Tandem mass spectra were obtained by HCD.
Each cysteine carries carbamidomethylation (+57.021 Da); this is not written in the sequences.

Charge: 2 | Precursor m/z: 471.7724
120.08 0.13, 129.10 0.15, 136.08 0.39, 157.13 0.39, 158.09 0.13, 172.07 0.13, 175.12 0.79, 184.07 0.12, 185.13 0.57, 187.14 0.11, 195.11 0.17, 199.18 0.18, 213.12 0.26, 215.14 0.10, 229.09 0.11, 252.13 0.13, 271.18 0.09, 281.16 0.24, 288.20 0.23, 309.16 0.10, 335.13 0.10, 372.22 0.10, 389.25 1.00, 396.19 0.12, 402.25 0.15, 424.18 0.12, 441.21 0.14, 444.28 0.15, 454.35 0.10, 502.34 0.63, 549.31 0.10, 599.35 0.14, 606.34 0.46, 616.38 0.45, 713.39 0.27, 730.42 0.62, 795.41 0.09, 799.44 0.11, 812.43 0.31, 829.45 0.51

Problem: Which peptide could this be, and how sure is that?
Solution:
* (ac)-AVNNITLR 99%

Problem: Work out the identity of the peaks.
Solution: [(158.09, "y_1-NH3"), (175.12, "y_1"), (185.13, "a_2"), (187.14, "int IT-CO"), (195.11, "b_2-H2O"), (213.12, "b_2"), (215.14, "int IT"), (229.09, "int NN"), (271.18, "y_2-NH3"), (288.20, "y_2"), (309.16, "b_3-H2O"), (372.22, "y_3-NH3"), (389.25, "y_3"), (424.18, "b_4-NH3"), (441.21, "b_4"), (502.34, "y_4"), (599.35, "y_5-NH3"), (616.38, "y_5"), (713.39, "y_6-NH3"), (730.42, "y_6")]